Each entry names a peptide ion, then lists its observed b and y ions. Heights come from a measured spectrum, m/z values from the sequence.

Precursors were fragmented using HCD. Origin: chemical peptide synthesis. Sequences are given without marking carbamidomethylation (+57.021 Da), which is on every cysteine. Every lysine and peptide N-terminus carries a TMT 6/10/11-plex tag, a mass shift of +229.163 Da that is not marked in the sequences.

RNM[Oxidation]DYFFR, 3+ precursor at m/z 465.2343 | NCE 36
175.119 79 y(1)
193.639 23 b(1)++
235.132 3 y(3)++
250.661 17 b(2)++
316.663 3 y(4)++
322.187 59 y(2)
324.178 2 b(3)++
374.177 5 y(5)++
381.692 39 b(4)++
386.271 6 b(1)
463.224 17 b(5)++
469.256 79 y(3)
500.314 2 b(2)
536.758 11 b(6)++
610.292 2 b(7)++
632.319 100 y(4)
747.346 30 y(5)
762.377 2 b(4)
925.440 2 b(5)

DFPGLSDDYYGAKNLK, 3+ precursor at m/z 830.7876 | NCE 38
345.197 100 b(1)
376.276 32 y(1)
480.834 7 y(4)++
489.360 12 y(2)
492.266 48 b(2)
516.352 8 y(5)++
544.863 17 y(6)++
589.318 4 b(3)
603.403 17 y(3)
626.395 11 y(7)++
646.340 13 b(4)
707.927 29 y(8)++
759.424 11 b(5)
765.440 13 y(9)++
822.953 3 y(10)++
846.456 3 b(6)
866.470 6 y(11)++
923.012 3 y(12)++
944.480 2 b(13)++
951.522 4 y(13)++
960.661 4 y(4)
961.483 9 b(7)
1000.049 18 y(14)++
1001.502 4 b(14)++
1031.698 2 y(5)
1058.044 2 b(15)++
1073.583 4 y(15)++
1076.510 18 b(8)
1088.719 8 y(6)
1239.573 3 b(9)
1251.782 3 y(7)
1402.636 1 b(10)

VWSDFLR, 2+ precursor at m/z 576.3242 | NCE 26
175.119 32 y(1)
288.203 2 y(2)
329.239 23 b(1)
435.271 95 y(3)
515.318 4 b(2)
550.298 1 y(4)
602.350 3 b(3)
637.330 4 y(5)
717.377 100 b(4)
823.410 26 y(6)
864.445 28 b(5)
977.529 25 b(6)